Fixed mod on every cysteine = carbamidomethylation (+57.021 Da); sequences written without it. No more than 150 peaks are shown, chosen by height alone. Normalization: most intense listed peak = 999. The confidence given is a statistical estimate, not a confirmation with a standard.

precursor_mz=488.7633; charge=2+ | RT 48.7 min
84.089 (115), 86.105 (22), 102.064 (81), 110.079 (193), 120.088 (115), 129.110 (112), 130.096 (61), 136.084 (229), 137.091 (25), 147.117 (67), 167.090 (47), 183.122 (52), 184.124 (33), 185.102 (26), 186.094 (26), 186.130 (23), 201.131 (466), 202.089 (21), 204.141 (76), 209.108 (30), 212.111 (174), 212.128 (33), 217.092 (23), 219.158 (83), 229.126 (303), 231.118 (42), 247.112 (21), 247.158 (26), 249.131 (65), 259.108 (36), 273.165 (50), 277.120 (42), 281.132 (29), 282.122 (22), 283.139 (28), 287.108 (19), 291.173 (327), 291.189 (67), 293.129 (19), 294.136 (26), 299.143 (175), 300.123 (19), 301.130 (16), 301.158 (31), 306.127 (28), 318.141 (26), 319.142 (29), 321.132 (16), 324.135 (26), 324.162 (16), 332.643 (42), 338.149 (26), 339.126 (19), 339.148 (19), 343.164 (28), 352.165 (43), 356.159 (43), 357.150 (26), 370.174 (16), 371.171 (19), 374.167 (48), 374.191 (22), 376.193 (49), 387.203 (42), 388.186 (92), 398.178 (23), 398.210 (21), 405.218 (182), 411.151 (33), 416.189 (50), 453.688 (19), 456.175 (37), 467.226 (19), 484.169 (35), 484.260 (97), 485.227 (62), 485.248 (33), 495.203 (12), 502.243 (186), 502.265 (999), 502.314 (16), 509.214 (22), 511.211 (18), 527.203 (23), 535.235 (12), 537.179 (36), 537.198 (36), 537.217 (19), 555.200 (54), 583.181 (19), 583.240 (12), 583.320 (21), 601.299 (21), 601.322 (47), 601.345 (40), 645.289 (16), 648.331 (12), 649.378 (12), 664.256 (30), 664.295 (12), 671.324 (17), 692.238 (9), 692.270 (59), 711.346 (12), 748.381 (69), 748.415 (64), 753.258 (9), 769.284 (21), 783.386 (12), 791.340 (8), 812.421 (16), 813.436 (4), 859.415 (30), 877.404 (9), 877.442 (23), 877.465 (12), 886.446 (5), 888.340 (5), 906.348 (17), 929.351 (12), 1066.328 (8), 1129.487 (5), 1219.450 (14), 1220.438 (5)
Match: VEFVPNSGK
Conf.: 0.90
PTMs: none
Matched intensity: 22%
Cleavages seen: 3 of 8
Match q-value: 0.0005
Explained peaks: 502.265: y5, 484.260: y5-H2O, 388.186: y4-NH3, 485.227: y5-NH3, 376.193: b3, 601.322: y6, 356.159: int. PNSG, 387.203: y4-H2O, 859.415: y8-H2O, 877.442: y8, 583.320: y6-H2O

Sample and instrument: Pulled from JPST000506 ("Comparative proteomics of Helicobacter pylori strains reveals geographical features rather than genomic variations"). The sample: organism: Helicobacter pylori. The digest was prepared with trypsin.